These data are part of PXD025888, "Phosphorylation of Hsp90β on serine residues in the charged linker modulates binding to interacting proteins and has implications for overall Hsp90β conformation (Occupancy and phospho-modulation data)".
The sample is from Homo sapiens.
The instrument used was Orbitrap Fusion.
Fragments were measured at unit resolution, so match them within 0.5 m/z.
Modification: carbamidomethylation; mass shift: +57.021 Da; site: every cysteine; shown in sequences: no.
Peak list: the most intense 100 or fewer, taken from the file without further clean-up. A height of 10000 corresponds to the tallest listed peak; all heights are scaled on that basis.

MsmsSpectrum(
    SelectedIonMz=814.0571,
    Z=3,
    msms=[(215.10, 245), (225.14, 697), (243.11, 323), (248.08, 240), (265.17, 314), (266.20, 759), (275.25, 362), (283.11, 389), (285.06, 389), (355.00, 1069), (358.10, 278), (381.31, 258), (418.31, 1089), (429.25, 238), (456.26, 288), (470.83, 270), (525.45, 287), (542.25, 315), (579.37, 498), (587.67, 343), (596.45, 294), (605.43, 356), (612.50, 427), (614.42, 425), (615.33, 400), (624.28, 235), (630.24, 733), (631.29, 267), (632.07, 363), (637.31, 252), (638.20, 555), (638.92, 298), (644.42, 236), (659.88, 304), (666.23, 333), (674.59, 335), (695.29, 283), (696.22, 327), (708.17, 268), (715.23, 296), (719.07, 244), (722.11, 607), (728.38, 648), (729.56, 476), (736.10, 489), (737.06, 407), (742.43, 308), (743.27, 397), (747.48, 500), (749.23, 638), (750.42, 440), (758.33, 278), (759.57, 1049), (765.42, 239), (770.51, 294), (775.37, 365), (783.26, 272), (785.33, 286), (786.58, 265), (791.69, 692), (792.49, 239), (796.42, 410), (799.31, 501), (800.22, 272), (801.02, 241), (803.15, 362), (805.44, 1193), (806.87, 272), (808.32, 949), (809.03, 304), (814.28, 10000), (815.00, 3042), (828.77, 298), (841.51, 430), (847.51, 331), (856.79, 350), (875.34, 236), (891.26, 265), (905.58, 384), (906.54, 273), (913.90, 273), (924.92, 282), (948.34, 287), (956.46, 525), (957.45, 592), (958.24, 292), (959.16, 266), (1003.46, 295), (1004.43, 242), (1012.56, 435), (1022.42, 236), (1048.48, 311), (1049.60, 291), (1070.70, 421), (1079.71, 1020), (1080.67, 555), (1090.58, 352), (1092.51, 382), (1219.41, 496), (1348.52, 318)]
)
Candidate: R(+10.01)K(+8.01)DPDSSATNEEK(+8.01)DLNSEDQK(+8.01), 99%
PTMs: a heavy SILAC label on R1, a heavy SILAC label on K2, a heavy SILAC label on K13 and a heavy SILAC label on K21; Formula: C71[13C]24H156N20[15N]10O43; Theoretical neutral mass: 2439.1451 Da; Mass error: +1.8 ppm; Bond coverage: 10 of 20; Organism: Homo sapiens; Order taken from the database: R1-D3, P4-A8, T9-N10, E18-D19, Q20-K21
Matched peaks:
418.31 → b3
1079.71 → b19(2+)
808.32 → p-H2O(3+)
728.38 → y6
957.45 → b17(2+)
956.46 → y8
841.51 → y7
614.42 → y5
743.27 → b13(2+)
283.11 → y2
1092.51 → y9
275.25 → a2
1090.58 → b10
856.79 → b15(2+)
265.17 → y2-H2O
913.90 → b16(2+)
783.26 → y13(2+)
875.34 → b8